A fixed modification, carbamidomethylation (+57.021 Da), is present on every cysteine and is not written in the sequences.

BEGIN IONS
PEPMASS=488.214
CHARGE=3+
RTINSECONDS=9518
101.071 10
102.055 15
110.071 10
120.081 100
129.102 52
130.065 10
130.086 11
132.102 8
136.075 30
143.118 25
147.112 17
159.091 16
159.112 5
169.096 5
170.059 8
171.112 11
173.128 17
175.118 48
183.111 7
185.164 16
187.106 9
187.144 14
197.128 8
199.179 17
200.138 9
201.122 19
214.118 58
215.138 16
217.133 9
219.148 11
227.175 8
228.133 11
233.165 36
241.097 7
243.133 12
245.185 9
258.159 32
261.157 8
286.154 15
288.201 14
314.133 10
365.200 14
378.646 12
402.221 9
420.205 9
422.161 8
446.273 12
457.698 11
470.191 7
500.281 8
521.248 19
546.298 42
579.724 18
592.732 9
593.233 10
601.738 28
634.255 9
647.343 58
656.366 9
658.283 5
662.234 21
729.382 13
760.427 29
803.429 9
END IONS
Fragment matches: immonium F at 120.081 | y1 at 175.118 | a2 at 233.165 | b2 at 261.157 | y3 at 420.205 | y4 at 521.248 | b5 at 546.298 | y11-H2O 2+ at 592.732 | y11-NH3 2+ at 593.233 | y11 2+ at 601.738 | y12 2+ at 658.283
Shortlist:
* FIGLDGDSVTMNR + a calcium ion in place of two protons (+37.947 Da) (site open) (0.90)
Precursor neutral mass: 1461.620 Da

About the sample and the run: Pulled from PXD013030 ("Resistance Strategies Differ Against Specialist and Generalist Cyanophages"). Conditions of this sample: organism: Synechococcus; treatment: cyanophage infection. The peptides come from proteins digested with trypsin. Peptides were fragmented with HCD and the spectra were recorded on Q Exactive.